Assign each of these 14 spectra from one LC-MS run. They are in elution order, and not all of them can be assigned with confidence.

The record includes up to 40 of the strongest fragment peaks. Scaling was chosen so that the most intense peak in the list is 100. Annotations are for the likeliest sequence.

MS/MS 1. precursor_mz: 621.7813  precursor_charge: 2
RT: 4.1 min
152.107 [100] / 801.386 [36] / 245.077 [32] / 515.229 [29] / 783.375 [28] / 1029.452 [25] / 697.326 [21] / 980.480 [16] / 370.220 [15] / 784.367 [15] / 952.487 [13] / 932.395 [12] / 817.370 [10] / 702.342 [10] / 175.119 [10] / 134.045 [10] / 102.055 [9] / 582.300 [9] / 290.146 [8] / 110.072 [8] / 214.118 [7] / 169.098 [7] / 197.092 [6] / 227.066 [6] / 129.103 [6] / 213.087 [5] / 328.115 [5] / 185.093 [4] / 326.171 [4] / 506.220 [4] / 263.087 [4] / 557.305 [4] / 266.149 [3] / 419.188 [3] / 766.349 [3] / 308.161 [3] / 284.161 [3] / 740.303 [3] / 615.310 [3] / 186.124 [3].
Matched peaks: -
Potential peptides: none found

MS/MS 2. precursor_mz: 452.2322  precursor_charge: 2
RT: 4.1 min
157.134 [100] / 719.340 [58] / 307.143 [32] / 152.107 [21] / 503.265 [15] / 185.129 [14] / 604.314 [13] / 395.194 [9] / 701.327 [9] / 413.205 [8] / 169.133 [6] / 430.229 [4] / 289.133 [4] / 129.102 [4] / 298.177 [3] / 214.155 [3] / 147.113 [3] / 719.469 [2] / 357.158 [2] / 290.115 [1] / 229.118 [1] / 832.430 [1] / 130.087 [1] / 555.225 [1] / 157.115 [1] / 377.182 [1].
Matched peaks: [(157.134, "a2"), (719.340, "y5"), (307.143, "y2"), (503.265, "y3"), (185.129, "b2"), (604.314, "y4"), (395.194, "DTK[Crotonyl]-H2O internal"), (701.327, "y5-H2O"), (413.205, "DTK[Crotonyl] internal"), (289.133, "y2-H2O"), (129.102, "y1-H2O"), (298.177, "TK[Crotonyl] internal"), (147.113, "y1"), (357.158, "K[Crotonyl]C[Carbamidomethyl] internal"), (290.115, "y2-NH3"), (229.118, "ID internal"), (832.430, "y6"), (130.087, "y1-NH3")]
Potential peptides:
#1 AIDTK[Crotonyl]C[Carbamidomethyl]K - 99%

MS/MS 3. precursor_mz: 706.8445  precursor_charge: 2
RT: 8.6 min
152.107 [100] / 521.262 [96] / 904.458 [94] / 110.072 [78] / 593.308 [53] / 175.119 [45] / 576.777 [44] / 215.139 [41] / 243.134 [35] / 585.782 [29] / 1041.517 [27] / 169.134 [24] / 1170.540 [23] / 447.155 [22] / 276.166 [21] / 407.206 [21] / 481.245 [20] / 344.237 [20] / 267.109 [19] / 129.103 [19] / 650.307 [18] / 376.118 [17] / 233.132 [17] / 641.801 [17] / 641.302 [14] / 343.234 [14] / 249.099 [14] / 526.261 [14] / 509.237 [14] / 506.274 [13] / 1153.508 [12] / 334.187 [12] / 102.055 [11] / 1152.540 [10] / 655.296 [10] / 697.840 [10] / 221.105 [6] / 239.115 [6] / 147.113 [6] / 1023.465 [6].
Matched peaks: [(521.262, "y8²⁺"), (904.458, "y7"), (110.072, "H immonium"), (593.308, "y5"), (175.119, "y1"), (576.777, "y9-H2O²⁺"), (215.139, "a2"), (243.134, "b2"), (585.782, "y9²⁺"), (1041.517, "y8"), (276.166, "y2"), (407.206, "y3"), (267.109, "EH internal"), (650.307, "y10²⁺"), (641.801, "y10-H2O²⁺ isotope"), (641.302, "y10-H2O²⁺"), (249.099, "EH-H2O internal"), (509.237, "b4"), (506.274, "y4"), (334.187, "HK[Crotonyl] internal"), (102.055, "E immonium"), (1152.540, "y9-H2O"), (697.840, "precursor-H2O²⁺"), (239.115, "EH-CO internal")]
Potential peptides:
#1 LEEHK[Crotonyl]DSVMTR - 99%

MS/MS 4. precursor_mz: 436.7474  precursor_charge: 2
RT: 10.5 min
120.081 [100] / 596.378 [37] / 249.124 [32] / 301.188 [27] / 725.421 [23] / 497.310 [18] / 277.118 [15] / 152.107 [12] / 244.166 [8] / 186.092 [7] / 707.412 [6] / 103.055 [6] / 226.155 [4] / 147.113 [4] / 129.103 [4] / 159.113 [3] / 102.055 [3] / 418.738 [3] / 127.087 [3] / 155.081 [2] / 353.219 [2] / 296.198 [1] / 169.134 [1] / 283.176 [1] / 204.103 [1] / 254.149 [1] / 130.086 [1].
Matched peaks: [(120.081, "F immonium"), (596.378, "y5"), (249.124, "a2"), (301.188, "y3"), (725.421, "y6"), (497.310, "y4"), (277.118, "b2"), (244.166, "y2"), (707.412, "y6-H2O"), (226.155, "y2-H2O"), (147.113, "y1"), (129.103, "y1-H2O"), (102.055, "E immonium"), (127.087, "GP-CO internal"), (155.081, "GP internal"), (353.219, "VK[Crotonyl]G internal"), (296.198, "VK[Crotonyl] internal"), (283.176, "y3-H2O"), (254.149, "K[Crotonyl]G internal"), (130.086, "y1-NH3")]
Potential peptides:
#1 FEVK[Crotonyl]GPK - 99%

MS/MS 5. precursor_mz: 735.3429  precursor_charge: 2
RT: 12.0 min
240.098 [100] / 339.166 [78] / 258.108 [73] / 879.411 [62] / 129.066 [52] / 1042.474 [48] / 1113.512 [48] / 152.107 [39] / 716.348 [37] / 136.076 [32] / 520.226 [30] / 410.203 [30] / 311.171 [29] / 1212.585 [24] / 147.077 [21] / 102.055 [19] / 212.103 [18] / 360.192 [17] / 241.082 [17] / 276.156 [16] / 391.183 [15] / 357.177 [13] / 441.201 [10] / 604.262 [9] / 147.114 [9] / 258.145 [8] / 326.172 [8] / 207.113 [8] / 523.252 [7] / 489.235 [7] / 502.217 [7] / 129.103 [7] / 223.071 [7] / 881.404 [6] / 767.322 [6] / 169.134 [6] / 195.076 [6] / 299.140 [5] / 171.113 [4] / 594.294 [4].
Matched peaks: [(240.098, "b2-H2O"), (339.166, "b3-H2O"), (258.108, "b2"), (879.411, "y6"), (1042.474, "y7"), (1113.512, "y8"), (716.348, "y5"), (136.076, "Y immonium"), (520.226, "y4"), (410.203, "b4-H2O"), (1212.585, "y9"), (102.055, "a1"), (360.192, "YK[Crotonyl] internal"), (241.082, "b2-NH3"), (276.156, "y2"), (391.183, "y3"), (357.177, "b3"), (441.201, "K[Crotonyl]ED internal"), (604.262, "YK[Crotonyl]ED internal"), (147.114, "y1"), (258.145, "y2-H2O"), (326.172, "K[Crotonyl]E internal"), (523.252, "YYK[Crotonyl] internal"), (489.235, "YK[Crotonyl]E internal"), (502.217, "y4-H2O"), (129.103, "y1-H2O"), (171.113, "VA internal"), (594.294, "AYYK[Crotonyl] internal")]
Potential peptides:
#1 EQVAYYK[Crotonyl]EDEK - 99%

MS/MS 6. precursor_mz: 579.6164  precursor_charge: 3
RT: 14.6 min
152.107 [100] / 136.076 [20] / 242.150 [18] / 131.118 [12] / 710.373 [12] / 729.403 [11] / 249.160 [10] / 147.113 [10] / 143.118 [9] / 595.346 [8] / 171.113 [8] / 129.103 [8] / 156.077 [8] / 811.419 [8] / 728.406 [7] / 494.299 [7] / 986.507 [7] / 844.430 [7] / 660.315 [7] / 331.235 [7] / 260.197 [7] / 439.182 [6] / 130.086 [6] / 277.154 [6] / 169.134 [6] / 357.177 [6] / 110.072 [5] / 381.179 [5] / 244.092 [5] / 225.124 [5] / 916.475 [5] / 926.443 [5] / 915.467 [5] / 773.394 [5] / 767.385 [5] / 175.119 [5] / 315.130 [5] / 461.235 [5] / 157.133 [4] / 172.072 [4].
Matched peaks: [(136.076, "Y immonium"), (242.150, "b2"), (710.373, "y6"), (147.113, "y1"), (595.346, "y5"), (129.103, "y1-H2O"), (811.419, "y7"), (494.299, "y4"), (331.235, "y3"), (260.197, "y2"), (130.086, "y1-NH3"), (357.177, "b3"), (225.124, "b2-NH3"), (926.443, "y8")]
Potential peptides:
#1 LQDSK[Crotonyl]GNDTDTYALK - 99%

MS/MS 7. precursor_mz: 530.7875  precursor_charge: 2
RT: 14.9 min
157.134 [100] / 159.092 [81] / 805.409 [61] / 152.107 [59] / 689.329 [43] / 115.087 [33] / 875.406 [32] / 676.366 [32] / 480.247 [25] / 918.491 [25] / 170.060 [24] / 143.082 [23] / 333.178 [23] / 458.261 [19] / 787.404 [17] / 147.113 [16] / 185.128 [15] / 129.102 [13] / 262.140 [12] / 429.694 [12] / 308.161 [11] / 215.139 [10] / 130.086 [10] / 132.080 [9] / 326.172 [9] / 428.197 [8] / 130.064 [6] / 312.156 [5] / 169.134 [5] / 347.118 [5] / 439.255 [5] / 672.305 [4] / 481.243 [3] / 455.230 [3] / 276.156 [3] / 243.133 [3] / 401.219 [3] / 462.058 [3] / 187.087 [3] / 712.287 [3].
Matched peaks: [(805.409, "y6"), (115.087, "a2"), (676.366, "y5"), (480.247, "y4"), (918.491, "y7"), (143.082, "b2"), (333.178, "y3"), (787.404, "y6-H2O"), (147.113, "y1"), (129.102, "y1-H2O"), (130.086, "y1-NH3"), (439.255, "IEK[Crotonyl] internal"), (276.156, "y2"), (401.219, "K[Crotonyl]FG internal")]
Potential peptides:
#1 AAIEK[Crotonyl]FGEK - 99%

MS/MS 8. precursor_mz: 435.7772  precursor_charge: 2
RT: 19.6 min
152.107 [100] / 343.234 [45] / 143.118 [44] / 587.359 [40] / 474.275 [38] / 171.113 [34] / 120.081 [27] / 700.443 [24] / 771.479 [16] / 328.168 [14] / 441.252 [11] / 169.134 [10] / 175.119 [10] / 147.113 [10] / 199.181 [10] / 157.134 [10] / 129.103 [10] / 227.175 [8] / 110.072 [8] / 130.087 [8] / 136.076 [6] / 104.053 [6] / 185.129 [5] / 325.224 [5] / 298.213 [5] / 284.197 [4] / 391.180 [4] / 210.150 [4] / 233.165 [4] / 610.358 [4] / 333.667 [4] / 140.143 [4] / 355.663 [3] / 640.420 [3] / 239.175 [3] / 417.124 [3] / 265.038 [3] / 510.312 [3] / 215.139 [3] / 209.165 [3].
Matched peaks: [(343.234, "y2"), (143.118, "a2"), (587.359, "y4"), (474.275, "y3"), (171.113, "b2"), (700.443, "y5"), (771.479, "y6"), (328.168, "MK[Crotonyl] internal"), (441.252, "LMK[Crotonyl] internal"), (147.113, "y1"), (199.181, "IL-CO internal"), (157.134, "AI-CO internal"), (129.103, "y1-H2O"), (227.175, "IL internal"), (130.087, "y1-NH3"), (104.053, "M immonium"), (185.129, "AI internal"), (325.224, "y2-H2O"), (298.213, "AIL internal"), (284.197, "b3"), (510.312, "b5-H2O")]
Potential peptides:
#1 VAILMK[Crotonyl]K - 99%

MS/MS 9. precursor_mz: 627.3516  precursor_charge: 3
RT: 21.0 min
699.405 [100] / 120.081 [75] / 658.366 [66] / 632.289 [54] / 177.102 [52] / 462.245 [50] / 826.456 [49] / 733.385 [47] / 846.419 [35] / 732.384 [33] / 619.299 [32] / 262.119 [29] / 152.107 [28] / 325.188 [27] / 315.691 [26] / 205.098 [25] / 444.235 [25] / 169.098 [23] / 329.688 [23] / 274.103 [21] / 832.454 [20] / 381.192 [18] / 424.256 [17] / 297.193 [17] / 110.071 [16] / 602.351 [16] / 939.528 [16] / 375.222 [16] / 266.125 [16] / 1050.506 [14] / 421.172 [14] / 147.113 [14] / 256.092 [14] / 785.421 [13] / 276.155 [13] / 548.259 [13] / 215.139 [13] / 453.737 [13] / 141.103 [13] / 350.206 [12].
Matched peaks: [(699.405, "y7"), (658.366, "b5"), (462.245, "b3"), (826.456, "b7"), (325.188, "PGGI internal"), (444.235, "b3-H2O"), (329.688, "b5²⁺"), (424.256, "PGGIV internal"), (110.071, "H immonium"), (602.351, "y6"), (939.528, "b8"), (375.222, "y3"), (266.125, "b2"), (147.113, "y1"), (276.155, "y2"), (350.206, "y7²⁺")]
Potential peptides:
#1 HQK[Crotonyl]PVPALNQPGGIVEK - 99%
Probably co-isolated: GFGFITPEDGSK, 2+, precursor 627.80. Ions: b2 205.098, b3 262.119, y6 632.289, y8 846.419, y10 1050.506

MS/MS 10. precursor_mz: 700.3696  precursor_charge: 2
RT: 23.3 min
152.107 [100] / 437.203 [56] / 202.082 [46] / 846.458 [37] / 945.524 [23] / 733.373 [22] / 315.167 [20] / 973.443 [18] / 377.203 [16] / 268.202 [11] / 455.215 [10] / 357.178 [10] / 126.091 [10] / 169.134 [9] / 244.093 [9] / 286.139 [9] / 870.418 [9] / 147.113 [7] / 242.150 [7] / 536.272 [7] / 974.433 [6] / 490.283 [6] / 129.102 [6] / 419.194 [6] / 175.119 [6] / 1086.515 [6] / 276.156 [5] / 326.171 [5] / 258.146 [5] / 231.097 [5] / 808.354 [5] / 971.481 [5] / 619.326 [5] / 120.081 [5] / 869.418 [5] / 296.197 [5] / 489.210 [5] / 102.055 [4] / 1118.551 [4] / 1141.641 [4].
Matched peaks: [(437.203, "b3-H2O"), (846.458, "y7"), (945.524, "y8"), (733.373, "y6"), (377.203, "y3"), (455.215, "b3"), (357.178, "INE internal"), (147.113, "y1"), (536.272, "b4-H2O"), (490.283, "y4"), (129.102, "y1-H2O"), (276.156, "y2"), (258.146, "y2-H2O"), (231.097, "a2"), (619.326, "y5"), (102.055, "a1"), (1141.641, "y9")]
Potential peptides:
#1 EEK[Crotonyl]VINELTEK - 99%

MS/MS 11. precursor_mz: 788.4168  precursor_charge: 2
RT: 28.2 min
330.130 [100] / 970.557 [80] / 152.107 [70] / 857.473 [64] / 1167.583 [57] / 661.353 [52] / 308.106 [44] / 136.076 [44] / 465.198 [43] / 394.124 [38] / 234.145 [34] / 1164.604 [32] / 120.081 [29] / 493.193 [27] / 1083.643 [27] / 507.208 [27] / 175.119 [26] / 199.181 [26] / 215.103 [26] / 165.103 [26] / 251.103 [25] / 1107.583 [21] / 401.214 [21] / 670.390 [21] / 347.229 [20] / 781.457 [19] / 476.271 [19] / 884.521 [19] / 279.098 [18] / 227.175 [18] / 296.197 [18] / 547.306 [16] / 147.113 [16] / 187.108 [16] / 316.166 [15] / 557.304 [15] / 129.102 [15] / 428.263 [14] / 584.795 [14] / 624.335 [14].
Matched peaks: [(330.130, "b3"), (970.557, "y8"), (857.473, "y7"), (661.353, "y6"), (136.076, "Y immonium"), (465.198, "a4"), (394.124, "DDY internal"), (234.145, "y2"), (493.193, "b4"), (1083.643, "y9"), (507.208, "DDYI internal"), (199.181, "II-CO internal"), (215.103, "b2"), (251.103, "DY-CO internal"), (347.229, "y3"), (476.271, "y4"), (279.098, "DY internal"), (227.175, "II internal"), (547.306, "y5"), (147.113, "y1"), (187.108, "a2"), (129.102, "y1-H2O")]
Potential peptides:
#1 VDDYIIK[Crotonyl]NAELSK - 99%

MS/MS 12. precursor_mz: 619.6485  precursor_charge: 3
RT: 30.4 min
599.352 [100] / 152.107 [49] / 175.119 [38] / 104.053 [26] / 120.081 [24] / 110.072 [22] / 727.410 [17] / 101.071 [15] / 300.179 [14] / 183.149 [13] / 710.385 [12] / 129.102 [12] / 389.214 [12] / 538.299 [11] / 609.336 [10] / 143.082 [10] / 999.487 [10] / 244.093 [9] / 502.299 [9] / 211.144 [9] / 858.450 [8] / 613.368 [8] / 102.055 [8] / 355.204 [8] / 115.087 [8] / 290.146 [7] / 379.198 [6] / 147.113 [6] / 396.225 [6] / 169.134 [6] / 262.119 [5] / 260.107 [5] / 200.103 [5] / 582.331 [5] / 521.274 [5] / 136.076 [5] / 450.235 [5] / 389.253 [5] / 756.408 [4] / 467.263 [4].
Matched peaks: [(599.352, "y5"), (175.119, "y1"), (104.053, "M immonium"), (120.081, "F immonium"), (727.410, "y6"), (101.071, "Q immonium"), (300.179, "y5²⁺"), (183.149, "PI-CO internal"), (710.385, "y6-NH3"), (389.214, "y3"), (538.299, "b5"), (609.336, "b6"), (143.082, "b2"), (999.487, "b9"), (244.093, "NE internal"), (502.299, "y4"), (211.144, "PI internal"), (858.450, "y7"), (102.055, "E immonium"), (355.204, "y6-H2O²⁺"), (115.087, "a2"), (290.146, "y2"), (396.225, "AQK[Crotonyl] internal"), (262.119, "FN internal"), (260.107, "MQ internal"), (200.103, "AQ internal"), (582.331, "y5-NH3"), (521.274, "b5-NH3"), (756.408, "b7"), (467.263, "AAQK[Crotonyl] internal")]
Potential peptides:
#1 AAAQK[Crotonyl]AFNEMQPIVDR - 99%

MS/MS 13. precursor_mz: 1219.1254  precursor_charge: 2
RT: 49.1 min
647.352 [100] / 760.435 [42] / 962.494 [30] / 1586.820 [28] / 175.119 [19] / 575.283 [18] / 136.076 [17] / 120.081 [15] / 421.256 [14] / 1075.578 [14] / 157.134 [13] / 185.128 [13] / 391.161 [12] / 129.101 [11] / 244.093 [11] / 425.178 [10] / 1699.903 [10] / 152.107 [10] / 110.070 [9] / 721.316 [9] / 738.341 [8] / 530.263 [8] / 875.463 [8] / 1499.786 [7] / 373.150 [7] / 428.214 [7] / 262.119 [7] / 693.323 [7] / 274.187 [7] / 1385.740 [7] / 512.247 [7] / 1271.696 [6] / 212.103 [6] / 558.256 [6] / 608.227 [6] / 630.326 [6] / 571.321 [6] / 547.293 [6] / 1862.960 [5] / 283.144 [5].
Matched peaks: [(647.352, "y5"), (760.435, "y6"), (962.494, "y8"), (1586.820, "y13"), (175.119, "y1"), (575.283, "b5"), (136.076, "Y immonium"), (120.081, "F immonium"), (421.256, "y3"), (1075.578, "y9"), (157.134, "a2"), (185.128, "b2"), (391.161, "ENF internal"), (244.093, "EN internal"), (1699.903, "y14"), (721.316, "b6-NH3"), (738.341, "b6"), (875.463, "y7"), (1499.786, "y12"), (373.150, "ENF-H2O internal"), (428.214, "b4"), (262.119, "NF internal"), (274.187, "y2"), (1385.740, "y11"), (512.247, "SNNK[Crotonyl] internal"), (1271.696, "y10"), (558.256, "b5-NH3"), (630.326, "y5-NH3"), (1862.960, "y15")]
Potential peptides:
#1 AIENFYISNNK[Crotonyl]ISDIPEFVR - 99%

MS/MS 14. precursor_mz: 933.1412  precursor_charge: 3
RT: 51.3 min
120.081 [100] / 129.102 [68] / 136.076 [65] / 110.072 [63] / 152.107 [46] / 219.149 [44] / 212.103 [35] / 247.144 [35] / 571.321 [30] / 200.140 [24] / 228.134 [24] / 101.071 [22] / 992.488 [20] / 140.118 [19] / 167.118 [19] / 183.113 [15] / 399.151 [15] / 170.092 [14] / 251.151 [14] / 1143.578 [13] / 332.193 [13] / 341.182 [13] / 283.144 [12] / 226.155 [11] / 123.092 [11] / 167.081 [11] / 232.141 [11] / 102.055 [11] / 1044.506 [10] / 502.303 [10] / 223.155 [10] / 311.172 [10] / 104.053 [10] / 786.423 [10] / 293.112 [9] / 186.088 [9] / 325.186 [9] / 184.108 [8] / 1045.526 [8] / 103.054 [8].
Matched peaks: [(120.081, "F immonium"), (129.102, "y1-H2O"), (110.072, "H immonium"), (219.149, "a2"), (247.144, "b2"), (228.134, "GIG internal"), (992.488, "y19²⁺"), (399.151, "PGED internal"), (1143.578, "y11"), (332.193, "y4"), (341.182, "SGK[Crotonyl] internal"), (102.055, "E immonium"), (1044.506, "y10"), (502.303, "y6"), (786.423, "y8"), (186.088, "GAG internal"), (325.186, "y7²⁺")]
Potential peptides:
#1 FVLSGK[Crotonyl]NPGEDITEVVEEHFGIGAGK - 90%

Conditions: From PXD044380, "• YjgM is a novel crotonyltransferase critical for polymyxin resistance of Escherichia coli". The material is from Escherichia coli. Sample details: material: whole-cell protein; genotype: wild type; extract: crotonyl-lysine peptide enrichment. Enzyme: trypsin. Acquisition details: instrument Q Exactive, fragmentation HCD.